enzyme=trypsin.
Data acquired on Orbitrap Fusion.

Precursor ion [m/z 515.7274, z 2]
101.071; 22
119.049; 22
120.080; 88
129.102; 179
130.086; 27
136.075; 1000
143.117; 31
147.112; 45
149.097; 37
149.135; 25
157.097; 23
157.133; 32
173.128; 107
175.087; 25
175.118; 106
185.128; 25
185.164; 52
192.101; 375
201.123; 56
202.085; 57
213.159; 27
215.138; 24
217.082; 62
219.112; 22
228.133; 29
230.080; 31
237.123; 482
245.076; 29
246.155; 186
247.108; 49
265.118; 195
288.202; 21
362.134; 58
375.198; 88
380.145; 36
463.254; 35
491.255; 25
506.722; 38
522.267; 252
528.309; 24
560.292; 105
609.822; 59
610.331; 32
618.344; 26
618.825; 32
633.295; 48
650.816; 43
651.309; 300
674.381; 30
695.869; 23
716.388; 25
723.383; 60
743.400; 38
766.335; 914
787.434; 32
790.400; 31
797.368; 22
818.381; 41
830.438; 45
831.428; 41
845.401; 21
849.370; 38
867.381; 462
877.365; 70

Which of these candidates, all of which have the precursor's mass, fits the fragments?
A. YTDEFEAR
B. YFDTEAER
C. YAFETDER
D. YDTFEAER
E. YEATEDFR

Candidate A, YTDEFEAR. Matched b and y ions stand at 9 for A, 3 for B, 2 for C, 5 for D and 2 for E.

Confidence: firm
Identified fragments: 120.080 -> imm F | 136.075 -> imm Y | 175.118 -> y1 | 217.082 -> int. TD | 237.123 -> a2 | 245.076 -> int. DE | 246.155 -> y2 | 247.108 -> b2-H2O | 265.118 -> b2 | 362.134 -> b3-H2O | 375.198 -> y3 | 380.145 -> b3 | 506.722 -> precursor-H2O++ | 522.267 -> y4 | 633.295 -> y5-H2O | 651.309 -> y5 | 766.335 -> y6 | 849.370 -> y7-H2O | 867.381 -> y7